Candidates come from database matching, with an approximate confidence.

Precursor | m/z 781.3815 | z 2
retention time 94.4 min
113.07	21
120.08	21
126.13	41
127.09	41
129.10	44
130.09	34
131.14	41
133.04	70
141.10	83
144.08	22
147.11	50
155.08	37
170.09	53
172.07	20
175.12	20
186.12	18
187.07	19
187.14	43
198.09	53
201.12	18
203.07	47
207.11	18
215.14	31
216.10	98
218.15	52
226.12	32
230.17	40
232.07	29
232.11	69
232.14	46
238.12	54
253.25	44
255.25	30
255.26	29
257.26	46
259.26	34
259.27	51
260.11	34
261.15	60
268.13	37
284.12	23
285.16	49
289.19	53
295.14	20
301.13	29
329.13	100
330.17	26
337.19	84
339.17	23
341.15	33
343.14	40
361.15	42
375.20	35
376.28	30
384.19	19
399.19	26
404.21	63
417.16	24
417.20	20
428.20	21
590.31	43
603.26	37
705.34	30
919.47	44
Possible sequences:
1. (+57.02)-TGPAC(+57.02)VTLDSVDAAK: fair
Observed mass: 1560.748 Da
Interpreted peaks: 129.10 is y1-18, 130.09 is y1-17, 133.04 is Imm-C(cam), 147.11 is y1, 198.09 is b2-18, 201.12 is y2-17, 216.10 is b2, 218.15 is y2, 226.12 is int. GPA, 285.16 is a3, 289.19 is y3, 295.14 is b3-18, 329.13 is int. PAC(+57.02), 330.17 is int. TLD, 343.14 is int. C(+57.02)VT-18, 361.15 is int. C(+57.02)VT, 384.19 is b4, 404.21 is y4, 417.16 is int. DSVD, 417.20 is int. TLDS, 428.20 is int. PAC(+57.02)V, 590.31 is y6, 705.34 is y7, 919.47 is y9

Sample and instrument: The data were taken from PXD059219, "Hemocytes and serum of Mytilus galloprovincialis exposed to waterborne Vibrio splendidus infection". Taxon: Mytilus galloprovincialis. Experimental condition: run type: fraction series; material: hemocytes; tmt mix: 5 control and 5 Vibrio splendidus infected pools; fraction: high pH fraction 1. Protease used: trypsin. MS/MS acquired on LTQ Orbitrap Elite.